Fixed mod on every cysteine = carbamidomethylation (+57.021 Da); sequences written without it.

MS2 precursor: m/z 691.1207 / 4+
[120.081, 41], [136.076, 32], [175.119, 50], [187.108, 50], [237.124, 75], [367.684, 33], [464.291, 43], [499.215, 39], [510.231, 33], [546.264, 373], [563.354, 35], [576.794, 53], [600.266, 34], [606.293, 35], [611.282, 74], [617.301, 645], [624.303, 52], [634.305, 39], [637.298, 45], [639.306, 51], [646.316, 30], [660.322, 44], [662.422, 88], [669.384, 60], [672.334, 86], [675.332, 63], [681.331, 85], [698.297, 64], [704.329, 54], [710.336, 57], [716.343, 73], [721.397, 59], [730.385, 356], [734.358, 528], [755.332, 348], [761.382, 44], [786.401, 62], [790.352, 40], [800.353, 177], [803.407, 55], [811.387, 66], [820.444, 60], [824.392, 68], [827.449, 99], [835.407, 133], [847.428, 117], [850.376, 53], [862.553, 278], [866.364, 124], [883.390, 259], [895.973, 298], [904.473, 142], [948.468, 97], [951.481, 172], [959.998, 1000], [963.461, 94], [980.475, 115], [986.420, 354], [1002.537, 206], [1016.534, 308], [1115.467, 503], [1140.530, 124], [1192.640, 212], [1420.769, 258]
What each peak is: 175.119 is y1; 499.215 is internal PSGEQ; 546.264 is y5; 617.301 is y6; 730.385 is y7; 895.973 is b18++; 951.481 is b19-NH3++; 959.998 is b19++; 1016.534 is b20++; 1420.769 is b14
Peptide call: KLVGAEAISSIDVHPSGEQIIAGAENR
Chance of being right: 90%
Mods: none; Elemental formula: C118H197N35O41; Precursor error: +4.7 ppm; Cleavages seen: 7 of 26
Looks chimeric with: DVDSAIQAMSGIQGSTYDGR [z=3] - 510.231 is y4; 611.282 is y5; 755.332 is y7; 883.390 is y8; 1140.530 is y11

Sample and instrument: Organisms in this study: Homo sapiens and Toxoplasma gondii RH. Sample conditions: strain: RH AP2XII-1 mAID / AP2XI-2 mAID; material: infected human foreskin fibroblast cells; genotype: AP2XII-1 and AP2XI-2 conditional double knockdown (auxin-inducible degron); treatment: indole-3-acetic acid (AP2 depletion); time: 48 h; medium: DMEM with 10% fetal bovine serum. The proteins had been digested by trypsin. Data were collected on Q Exactive HF.